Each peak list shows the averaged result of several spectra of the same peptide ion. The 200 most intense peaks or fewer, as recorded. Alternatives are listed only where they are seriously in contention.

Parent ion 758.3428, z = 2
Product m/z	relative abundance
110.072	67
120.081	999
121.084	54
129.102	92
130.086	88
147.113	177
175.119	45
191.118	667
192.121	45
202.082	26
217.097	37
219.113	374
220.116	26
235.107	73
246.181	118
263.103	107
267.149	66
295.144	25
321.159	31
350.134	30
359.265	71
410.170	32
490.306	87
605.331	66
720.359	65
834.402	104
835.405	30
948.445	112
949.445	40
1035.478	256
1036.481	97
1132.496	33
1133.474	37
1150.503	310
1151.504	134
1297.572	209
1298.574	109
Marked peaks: 120.081 = F immonium | 121.084 = F immonium iso1 | 129.102 = y_1-H2O | 130.086 = y_1-NH3 | 147.113 = y_1 | 191.118 = a_2 | 192.121 = a_2 iso1 | 202.082 = SN internal | 219.113 = b_2 | 220.116 = b_2 iso1 | 235.107 = FD-CO internal | 246.181 = y_2 | 263.103 = FD internal | 267.149 = FF-CO internal | 295.144 = FF internal | 350.134 = FDS internal | 359.265 = y_3 | 410.170 = FFD internal | 490.306 = y_4 | 605.331 = y_5 | 720.359 = y_6 | 834.402 = y_7 | 835.405 = y_7 iso1 | 948.445 = y_8 | 949.445 = y_8 iso1 | 1035.478 = y_9 | 1036.481 = y_9 iso1 | 1132.496 = y_10-H2O | 1133.474 = y_10-NH3 | 1150.503 = y_10 | 1151.504 = y_10 iso1 | 1297.572 = y_11 | 1298.574 = y_11 iso1
Sequence: AFFDSNNDDMLVK
Confidence: 0.99
Mods: none; Monoisotopic mass: 1514.6711 Da; Protein: Putative glycosyltransferase WbbK (wbbK, P37751); Stretches of unproven order: A1-F2

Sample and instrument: Sample source (organism): Escherichia coli. The experiment used HCD for fragmentation.